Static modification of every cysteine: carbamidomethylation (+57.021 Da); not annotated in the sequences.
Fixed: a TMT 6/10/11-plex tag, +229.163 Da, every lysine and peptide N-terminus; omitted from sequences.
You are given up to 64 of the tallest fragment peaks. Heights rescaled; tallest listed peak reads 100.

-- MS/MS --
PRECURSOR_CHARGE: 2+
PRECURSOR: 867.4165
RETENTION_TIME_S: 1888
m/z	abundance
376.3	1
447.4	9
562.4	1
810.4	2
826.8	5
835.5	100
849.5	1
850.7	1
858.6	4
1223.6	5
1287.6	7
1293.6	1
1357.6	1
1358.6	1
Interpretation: FSGNCTM[+15.9949]EDAK
Match probability: 0.90
Modifications: oxidation on M7 | Monoisotopic mass: 1732.8166 Da | Matched intensity: 18% | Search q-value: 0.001 | Protein match: Dipeptidyl peptidase 3 (DPP3, Q9NY33) | Residues: 172-182 | Termini: one end was not made by the enzyme | Residues whose order the peaks leave open: S2-E8
What each peak is: y1 at 376.3 | y2 at 447.4 | y3 at 562.4 | precursor-H2O^2 at 858.6 | b9 at 1287.6 | y10 at 1357.6 | b10 at 1358.6

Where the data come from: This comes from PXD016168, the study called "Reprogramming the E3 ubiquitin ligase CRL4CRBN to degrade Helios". The sample derives from Homo sapiens. Conditions of this sample: run type: fraction series; strain: Jurkat; material: cells; health: T-cell acute lymphoblastic leukemia cell line; time: 4 hours; tmt channels: vehicle (DMSO) x3, ALV1 1 µM, ALV2 1 µM; fraction: 11. Proteolytic enzyme: trypsin. Acquired on Orbitrap Fusion Lumos with CID. Fragment m/z values are accurate only to about 0.5.